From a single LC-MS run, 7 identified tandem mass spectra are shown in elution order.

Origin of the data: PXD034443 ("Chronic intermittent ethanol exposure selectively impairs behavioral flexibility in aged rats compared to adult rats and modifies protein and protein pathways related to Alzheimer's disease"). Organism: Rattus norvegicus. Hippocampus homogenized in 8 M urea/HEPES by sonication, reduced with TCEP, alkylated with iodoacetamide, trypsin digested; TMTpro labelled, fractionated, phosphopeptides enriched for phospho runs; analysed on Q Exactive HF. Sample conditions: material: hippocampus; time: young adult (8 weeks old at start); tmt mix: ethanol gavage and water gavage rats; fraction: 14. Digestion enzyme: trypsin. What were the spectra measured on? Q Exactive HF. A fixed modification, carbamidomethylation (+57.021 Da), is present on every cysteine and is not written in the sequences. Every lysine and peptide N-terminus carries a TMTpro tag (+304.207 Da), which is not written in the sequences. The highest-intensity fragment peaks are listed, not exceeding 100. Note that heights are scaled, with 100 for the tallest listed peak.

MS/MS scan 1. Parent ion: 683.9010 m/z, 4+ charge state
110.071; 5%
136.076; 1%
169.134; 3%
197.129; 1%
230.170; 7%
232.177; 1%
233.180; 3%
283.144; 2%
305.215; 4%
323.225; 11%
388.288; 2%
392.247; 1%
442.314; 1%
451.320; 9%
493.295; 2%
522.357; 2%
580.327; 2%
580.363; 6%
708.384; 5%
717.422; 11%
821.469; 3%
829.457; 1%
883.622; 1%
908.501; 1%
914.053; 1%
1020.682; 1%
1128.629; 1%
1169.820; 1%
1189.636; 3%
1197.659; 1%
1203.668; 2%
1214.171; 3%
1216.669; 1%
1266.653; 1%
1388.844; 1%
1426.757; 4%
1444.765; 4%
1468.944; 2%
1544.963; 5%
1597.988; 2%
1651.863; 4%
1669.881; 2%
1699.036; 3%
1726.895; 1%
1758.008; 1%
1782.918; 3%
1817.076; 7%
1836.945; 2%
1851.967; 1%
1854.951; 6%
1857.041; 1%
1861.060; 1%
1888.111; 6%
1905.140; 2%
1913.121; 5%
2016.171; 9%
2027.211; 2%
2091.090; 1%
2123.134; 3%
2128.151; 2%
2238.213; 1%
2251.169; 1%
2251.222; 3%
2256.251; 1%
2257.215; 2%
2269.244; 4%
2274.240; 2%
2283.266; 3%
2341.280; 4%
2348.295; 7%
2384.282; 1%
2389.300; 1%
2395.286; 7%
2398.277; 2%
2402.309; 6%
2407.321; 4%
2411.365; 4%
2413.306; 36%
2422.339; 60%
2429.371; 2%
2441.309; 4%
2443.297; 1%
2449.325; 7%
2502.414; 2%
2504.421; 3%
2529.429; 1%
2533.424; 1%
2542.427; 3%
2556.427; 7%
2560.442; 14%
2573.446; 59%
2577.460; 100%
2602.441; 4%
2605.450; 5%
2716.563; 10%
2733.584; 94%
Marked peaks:
y1 +K 451.32
y2 +E 580.36
y3 +H 717.42
b2 +KK 1169.82
b5 +PYD 1544.96
b8 +SAN 1817.08
b9 +A 1888.11
b10 +Q 2016.17
imm H 110.07
imm Y 136.08
intact tag 305.22
Match: KKPYDSANAQHEK, probability 90%
Monoisotopic mass: 2731.5763 Da; Explained intensity: 10%

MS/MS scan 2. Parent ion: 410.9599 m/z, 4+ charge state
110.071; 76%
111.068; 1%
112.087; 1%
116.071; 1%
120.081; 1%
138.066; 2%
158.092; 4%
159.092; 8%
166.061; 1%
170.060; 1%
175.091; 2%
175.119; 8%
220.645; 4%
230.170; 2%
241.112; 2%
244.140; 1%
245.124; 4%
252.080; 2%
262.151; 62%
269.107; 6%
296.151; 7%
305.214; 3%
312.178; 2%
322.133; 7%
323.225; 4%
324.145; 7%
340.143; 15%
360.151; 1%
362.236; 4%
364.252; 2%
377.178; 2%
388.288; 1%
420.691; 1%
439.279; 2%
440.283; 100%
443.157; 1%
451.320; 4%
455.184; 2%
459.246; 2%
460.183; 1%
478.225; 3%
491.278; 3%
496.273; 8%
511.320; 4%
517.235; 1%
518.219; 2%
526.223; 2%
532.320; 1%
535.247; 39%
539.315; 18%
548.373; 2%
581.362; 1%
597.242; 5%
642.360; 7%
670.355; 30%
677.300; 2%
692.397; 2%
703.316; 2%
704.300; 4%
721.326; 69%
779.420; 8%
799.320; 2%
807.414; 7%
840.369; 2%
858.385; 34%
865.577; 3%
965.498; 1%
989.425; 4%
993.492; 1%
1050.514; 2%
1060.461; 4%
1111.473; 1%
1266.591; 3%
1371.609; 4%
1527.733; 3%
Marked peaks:
y1 +R 175.12
y2 +S 262.15
y3 +D 377.18
y4 +T 478.23
y5 +G 535.25
y6 +W 721.33
y7 +H 858.39
y8 +M 989.43
y9 +A 1060.46
b2 +IY 581.36
y1-NH3 158.09
y2-H2O 244.14
y2-NH3 245.12
y3-NH3 360.15
y5-H2O 517.24
y5-NH3 518.22
y6-H2O 703.32
y6-NH3 704.30
y7-H2O 840.37
y7-H2O 2+ 420.69
internal MH-CO 241.11
internal MH 269.11
internal HW-CO 296.15
internal HW 324.15
internal AMH 340.14
internal MHW 455.18
internal WGTD 460.18
internal AMHW 526.22
imm H 110.07
imm R-NH3 112.09
imm W 159.09
intact tag 305.21
Match: IYAMHWGTDSR, probability 99%
Monoisotopic mass: 1639.8102 Da; Explained intensity: 59%

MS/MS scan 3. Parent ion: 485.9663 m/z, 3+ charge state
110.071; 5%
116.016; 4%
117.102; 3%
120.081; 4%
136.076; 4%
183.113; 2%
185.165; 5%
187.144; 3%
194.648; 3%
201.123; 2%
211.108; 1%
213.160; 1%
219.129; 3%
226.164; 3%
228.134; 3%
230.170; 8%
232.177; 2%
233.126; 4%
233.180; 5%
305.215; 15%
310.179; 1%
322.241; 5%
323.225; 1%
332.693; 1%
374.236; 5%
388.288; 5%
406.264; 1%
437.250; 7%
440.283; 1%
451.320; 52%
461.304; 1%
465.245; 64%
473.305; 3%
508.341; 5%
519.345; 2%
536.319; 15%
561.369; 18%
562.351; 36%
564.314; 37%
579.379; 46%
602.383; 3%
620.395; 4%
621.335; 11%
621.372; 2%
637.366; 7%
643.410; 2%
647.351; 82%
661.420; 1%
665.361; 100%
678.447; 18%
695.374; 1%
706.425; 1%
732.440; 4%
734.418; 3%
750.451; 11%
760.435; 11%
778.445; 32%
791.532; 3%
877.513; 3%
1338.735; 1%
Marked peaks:
y1 +K 451.32
y1 2+ 226.16
y2 +Q 579.38
y3 +V 678.45
y4 +L 791.53
b1 +C 465.25
b2 +V 564.31
b3 +T 665.36
b4 +L 778.45
b5 +V 877.51
y2-H2O 561.37
y2-NH3 562.35
y3-NH3 661.42
b3-H2O 647.35
b4-H2O 760.44
a1 437.25
a2 536.32
a3 637.37
a4 750.45
internal VT-H2O 183.11
internal LV-CO 185.17
internal VT 201.12
internal LV 213.16
internal VQ 228.13
intact tag 305.22
Match: CVTLVQK, probability 99%
Monoisotopic mass: 1454.8776 Da; Explained intensity: 83%

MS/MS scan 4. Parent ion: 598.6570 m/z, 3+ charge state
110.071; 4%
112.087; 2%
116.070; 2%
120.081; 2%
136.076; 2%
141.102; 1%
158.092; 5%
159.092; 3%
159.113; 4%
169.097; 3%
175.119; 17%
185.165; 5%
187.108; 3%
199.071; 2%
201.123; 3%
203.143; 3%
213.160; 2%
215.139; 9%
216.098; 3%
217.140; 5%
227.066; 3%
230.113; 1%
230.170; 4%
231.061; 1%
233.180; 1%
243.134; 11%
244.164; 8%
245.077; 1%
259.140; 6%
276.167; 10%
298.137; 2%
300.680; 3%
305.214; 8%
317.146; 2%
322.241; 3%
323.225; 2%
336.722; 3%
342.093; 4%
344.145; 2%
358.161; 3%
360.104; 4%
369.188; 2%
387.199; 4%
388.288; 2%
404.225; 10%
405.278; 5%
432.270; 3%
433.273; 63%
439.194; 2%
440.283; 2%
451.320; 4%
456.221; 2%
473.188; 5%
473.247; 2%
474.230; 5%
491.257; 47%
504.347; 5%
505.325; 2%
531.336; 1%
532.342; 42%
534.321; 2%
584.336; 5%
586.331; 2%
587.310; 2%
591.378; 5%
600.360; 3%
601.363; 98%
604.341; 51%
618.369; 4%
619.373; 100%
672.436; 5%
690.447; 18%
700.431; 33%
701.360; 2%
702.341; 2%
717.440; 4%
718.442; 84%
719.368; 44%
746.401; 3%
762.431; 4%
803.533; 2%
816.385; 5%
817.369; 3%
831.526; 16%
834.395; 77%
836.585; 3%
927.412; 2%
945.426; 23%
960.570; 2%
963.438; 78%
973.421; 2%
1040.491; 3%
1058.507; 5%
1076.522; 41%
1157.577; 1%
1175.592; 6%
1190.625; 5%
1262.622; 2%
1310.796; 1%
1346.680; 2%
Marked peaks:
y1 +R 175.12
y2 +T 276.17
y3 +Q 404.23
y4 +S 491.26
y5 +L 604.34
y6 +D 719.37
y7 +D 834.40
y8 +E 963.44
y9 +L 1076.52
y10 +V 1175.59
y11 +S 1262.62
b1 +Q 433.27
b2 +V 532.34
b3 +S 619.37
b4 +V 718.44
b5 +L 831.53
b6 +E 960.57
b8 +DD 1190.63
y1-NH3 158.09
y2-NH3 259.14
y3-NH3 387.20
y4-H2O 473.25
y4-NH3 474.23
y5-H2O 586.33
y5-NH3 587.31
y6-H2O 701.36
y6-NH3 702.34
y7-H2O 816.39
y7-NH3 817.37
y8-H2O 945.43
y9-H2O 1058.51
y10-H2O 1157.58
b3-H2O 601.36
b4-H2O 700.43
a1 405.28
a2 504.35
a3 591.38
a4 690.45
a5 803.53
internal VS-CO 159.11
internal VS-H2O 169.10
internal VL-CO 185.17
internal VS 187.11
internal LS 201.12
internal VL 213.16
internal LE-CO 215.14
internal SQ 216.10
internal ED-H2O 227.07
internal QT 230.11
internal DD 231.06
internal LE 243.13
internal ED 245.08
internal SQT 317.15
internal EDD-H2O 342.09
internal DDL 344.15
internal LED 358.16
internal EDD 360.10
internal LEDD 473.19
imm R-NH3 112.09
intact tag 305.21
Match: QVSVLEDDLSQTR, probability 99%
Monoisotopic mass: 1792.9491 Da; Explained intensity: 90%

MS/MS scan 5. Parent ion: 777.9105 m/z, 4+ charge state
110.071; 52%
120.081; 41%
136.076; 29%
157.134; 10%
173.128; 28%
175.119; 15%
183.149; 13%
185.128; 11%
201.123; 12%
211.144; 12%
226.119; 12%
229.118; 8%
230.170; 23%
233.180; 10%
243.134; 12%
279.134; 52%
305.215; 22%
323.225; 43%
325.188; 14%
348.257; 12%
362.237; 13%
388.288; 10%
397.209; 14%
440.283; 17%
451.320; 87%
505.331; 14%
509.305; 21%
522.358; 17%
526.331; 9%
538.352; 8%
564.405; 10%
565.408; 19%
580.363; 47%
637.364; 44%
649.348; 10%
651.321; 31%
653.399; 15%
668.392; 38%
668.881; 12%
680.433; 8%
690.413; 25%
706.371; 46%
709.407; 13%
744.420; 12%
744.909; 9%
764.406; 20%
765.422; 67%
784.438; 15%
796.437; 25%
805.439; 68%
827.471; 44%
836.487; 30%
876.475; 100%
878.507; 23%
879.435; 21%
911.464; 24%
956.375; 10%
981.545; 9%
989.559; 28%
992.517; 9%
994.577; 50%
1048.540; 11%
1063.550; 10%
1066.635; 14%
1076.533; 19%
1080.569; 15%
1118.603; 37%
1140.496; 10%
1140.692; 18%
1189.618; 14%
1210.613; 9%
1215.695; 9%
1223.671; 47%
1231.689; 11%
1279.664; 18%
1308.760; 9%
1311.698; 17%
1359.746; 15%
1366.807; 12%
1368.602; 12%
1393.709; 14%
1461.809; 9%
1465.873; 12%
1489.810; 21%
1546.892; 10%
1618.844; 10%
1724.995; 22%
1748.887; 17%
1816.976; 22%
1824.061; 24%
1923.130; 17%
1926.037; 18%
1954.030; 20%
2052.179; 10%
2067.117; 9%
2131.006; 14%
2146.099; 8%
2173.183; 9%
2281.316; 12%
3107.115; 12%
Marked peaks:
y1 +K 451.32
y2 +E 580.36
y3 +E 709.41
y4 +S 796.44
y5 +D 911.46
y8 +EGL 1210.61
b3 +TQD 649.35
b4 +G 706.37
b5 +V 805.44
b6 +A 876.48
b7 +L 989.56
b8 +E 1118.60
b9 +I 1231.69
b10 +Q 1359.75
internal PLN 325.19
intact tag 305.22
Match: TQDGVALEIQPLNSQEGLDSEEK, probability 99%
Monoisotopic mass: 3107.6119 Da; Explained intensity: 26%

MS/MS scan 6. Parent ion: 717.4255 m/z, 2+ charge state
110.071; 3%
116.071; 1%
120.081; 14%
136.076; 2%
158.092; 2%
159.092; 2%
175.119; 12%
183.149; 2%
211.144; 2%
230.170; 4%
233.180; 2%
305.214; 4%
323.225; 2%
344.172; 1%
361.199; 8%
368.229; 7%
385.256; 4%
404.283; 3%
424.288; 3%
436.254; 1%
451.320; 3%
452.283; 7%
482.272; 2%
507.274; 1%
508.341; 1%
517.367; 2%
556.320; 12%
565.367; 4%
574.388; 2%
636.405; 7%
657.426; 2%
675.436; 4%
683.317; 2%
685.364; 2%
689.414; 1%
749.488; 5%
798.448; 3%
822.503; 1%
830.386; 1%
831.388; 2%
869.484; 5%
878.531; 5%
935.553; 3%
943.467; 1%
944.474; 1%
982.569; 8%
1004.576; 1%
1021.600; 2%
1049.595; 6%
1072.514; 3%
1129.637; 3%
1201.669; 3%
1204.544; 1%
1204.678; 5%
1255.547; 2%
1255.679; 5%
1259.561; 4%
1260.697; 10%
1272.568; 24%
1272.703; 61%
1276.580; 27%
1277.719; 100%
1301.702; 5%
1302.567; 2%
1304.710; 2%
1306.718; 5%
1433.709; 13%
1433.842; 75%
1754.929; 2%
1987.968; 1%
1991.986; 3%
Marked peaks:
y1 +R 175.12
y3 +PL 385.26
y5 +GN 556.32
y6 +E 685.36
y7 +L 798.45
y8 +A 869.48
y9 +L 982.57
b1 +F 452.28
b2 +L 565.37
b3 +A 636.41
b4 +L 749.49
b5 +E 878.53
b6 +G 935.55
b7 +N 1049.60
y1-NH3 158.09
y3-NH3 368.23
y4-NH3 482.27
a1 424.29
a7 1021.60
prec 1433.84
imm F 120.08
intact tag 305.21
Match: FLALEGNPLR, probability 99%
Monoisotopic mass: 1432.8363 Da; Explained intensity: 36%
Apparently also in the isolation window: MCSFLEWR, charge 2, m/z 716.86; its peaks: y2 361.20, b3 683.32, b4 830.39, b5 943.47, b6 1072.51

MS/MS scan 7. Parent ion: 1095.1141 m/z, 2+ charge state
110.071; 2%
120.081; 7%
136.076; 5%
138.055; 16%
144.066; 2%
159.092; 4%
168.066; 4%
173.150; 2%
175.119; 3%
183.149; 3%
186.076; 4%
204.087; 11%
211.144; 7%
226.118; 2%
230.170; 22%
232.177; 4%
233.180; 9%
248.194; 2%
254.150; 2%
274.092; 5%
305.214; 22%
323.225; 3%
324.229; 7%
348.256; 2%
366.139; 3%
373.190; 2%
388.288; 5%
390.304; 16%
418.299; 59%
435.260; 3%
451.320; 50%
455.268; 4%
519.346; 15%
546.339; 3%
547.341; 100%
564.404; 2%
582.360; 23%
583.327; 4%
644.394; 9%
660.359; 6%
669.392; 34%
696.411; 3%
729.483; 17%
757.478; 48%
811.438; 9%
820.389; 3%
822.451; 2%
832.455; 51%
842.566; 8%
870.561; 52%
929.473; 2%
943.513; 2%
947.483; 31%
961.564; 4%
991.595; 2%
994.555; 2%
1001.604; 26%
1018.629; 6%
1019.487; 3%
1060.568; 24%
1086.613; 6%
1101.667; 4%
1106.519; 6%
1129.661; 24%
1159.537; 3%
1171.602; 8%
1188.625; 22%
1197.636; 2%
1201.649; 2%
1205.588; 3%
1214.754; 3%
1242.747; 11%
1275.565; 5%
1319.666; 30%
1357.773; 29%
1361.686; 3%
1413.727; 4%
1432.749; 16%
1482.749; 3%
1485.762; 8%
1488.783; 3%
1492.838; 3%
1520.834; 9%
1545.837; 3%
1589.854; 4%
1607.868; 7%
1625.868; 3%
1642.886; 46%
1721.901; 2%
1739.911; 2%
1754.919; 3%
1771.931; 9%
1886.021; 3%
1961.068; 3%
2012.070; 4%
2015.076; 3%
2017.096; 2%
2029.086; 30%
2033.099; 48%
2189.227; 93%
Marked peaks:
y1 +K 451.32
y2 +M 582.36
y3 +S 669.39
y4 +Y 832.46
y5 +D 947.48
y6 +L 1060.57
y7 +Q 1188.63
y8 +M 1319.67
y9 +L 1432.75
y10 +L 1545.84
y11 +P 1642.89
y12 +E 1771.93
b1 +L 418.30
b2 +E 547.34
b3 +P 644.39
b4 +L 757.48
b5 +L 870.56
b6 +M 1001.60
b7 +Q 1129.66
b8 +L 1242.75
b9 +D 1357.77
b10 +Y 1520.83
b11 +S 1607.87
y5-H2O 929.47
y7-NH3 1171.60
y11-NH3 1625.87
b11-H2O 1589.85
a1 390.30
a2 519.35
a4 729.48
a5 842.57
a7 1101.67
a8 1214.75
a10 1492.84
prec 2189.23
internal PL-CO 183.15
internal PL 211.14
internal PLL 324.23
internal LMQ 373.19
internal PLLM 455.27
internal PLLMQ 583.33
internal PLLMQL 696.41
imm Y 136.08
intact tag 305.21
Match: LEPLLMQLDYSMK, probability 99%
Monoisotopic mass: 2188.2133 Da; Explained intensity: 76%